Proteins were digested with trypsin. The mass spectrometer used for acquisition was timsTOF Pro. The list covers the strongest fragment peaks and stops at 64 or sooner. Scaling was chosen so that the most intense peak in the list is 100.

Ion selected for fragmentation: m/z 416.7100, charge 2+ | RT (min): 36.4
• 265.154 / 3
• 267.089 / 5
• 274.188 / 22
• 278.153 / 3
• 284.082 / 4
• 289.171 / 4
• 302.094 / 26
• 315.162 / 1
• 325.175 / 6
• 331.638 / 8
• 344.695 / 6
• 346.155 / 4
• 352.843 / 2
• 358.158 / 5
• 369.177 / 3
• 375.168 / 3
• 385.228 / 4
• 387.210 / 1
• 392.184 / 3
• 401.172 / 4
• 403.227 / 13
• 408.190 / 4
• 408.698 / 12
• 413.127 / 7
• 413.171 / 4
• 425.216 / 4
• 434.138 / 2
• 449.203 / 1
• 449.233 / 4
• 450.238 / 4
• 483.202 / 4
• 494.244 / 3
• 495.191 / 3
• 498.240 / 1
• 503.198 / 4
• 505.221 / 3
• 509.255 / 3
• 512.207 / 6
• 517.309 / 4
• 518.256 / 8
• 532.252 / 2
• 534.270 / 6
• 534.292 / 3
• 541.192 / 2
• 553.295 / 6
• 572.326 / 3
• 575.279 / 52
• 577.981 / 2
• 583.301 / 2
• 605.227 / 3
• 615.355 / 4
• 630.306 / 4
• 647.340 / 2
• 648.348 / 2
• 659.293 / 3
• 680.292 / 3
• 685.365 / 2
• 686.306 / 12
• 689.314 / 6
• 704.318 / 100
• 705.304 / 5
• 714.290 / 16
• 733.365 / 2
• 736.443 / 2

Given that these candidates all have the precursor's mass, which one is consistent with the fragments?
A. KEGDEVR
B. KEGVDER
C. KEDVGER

Option: A; peptide: KEGDEVR. Matches (b and y ions) = 6 for A, 4 for B and 2 for C.

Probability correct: 98%
Assigned peaks:
274.188,y(2)
403.227,y(3)
518.256,y(4)
575.279,y(5)
704.318,y(6)
315.162,b(3)
686.306,y(6)-18
413.171,b(4)-17
408.190,parent-17^2